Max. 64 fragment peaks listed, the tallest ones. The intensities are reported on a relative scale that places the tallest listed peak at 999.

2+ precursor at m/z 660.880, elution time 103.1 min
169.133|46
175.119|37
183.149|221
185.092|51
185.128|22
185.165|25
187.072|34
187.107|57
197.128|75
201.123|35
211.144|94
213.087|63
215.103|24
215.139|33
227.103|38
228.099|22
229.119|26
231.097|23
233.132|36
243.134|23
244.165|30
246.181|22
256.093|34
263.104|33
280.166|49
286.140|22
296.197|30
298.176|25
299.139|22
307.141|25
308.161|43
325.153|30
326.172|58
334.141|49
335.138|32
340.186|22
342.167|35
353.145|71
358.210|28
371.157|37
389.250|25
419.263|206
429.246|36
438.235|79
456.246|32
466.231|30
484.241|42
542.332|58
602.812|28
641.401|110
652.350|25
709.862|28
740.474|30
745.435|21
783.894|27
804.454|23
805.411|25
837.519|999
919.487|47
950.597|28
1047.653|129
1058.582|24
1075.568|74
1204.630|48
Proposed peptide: EGSPIPVVIAGGPK (confident)
Molecular formula: C60H101N15O18; Explained intensity: 66%; Bonds covered: 10 of 13; Source protein: 2-amino-3,7-dideoxy-D-threo-hept-6-ulosonate synthase (aroA', O67506); Protein positions: 192-205; Organism: Aquifex aeolicus; Precursor neutral mass: 1319.745 Da; Stretches of unproven order: E1-G2, P13-K14
Peak annotations: internal PV-CO = 169.133; internal PI-CO = 183.149; internal SP = 185.092; internal IA = 185.128; b2 = 187.072; internal PV = 197.128; internal PI = 211.144; y2 = 244.165; b3-H2O = 256.093; internal SPI-H2O = 280.166; internal PVV = 296.197; internal SPI = 298.176; b4-H2O = 353.145; y4 = 358.210; b4 = 371.157; y9++ = 419.263; y5 = 429.246; a5 = 456.246; b5-H2O = 466.231; b5 = 484.241; y6 = 542.332; y7 = 641.401; y8 = 740.474; y9 = 837.519; y10 = 950.597; y11 = 1047.653

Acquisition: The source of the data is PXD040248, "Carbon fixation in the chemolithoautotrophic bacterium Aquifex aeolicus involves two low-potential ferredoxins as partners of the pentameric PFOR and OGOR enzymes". The sample originates from Aquifex aeolicus. Recorded for this sample: strain: VF5; material: cells; medium: SME mineral medium with thiosulfate under H2/CO2; time: late exponential phase; extract: total protein extract (5% SDS), S-Trap digestion. Cleavage enzyme: trypsin. MS instrument: Q Exactive | fragmentation: HCD.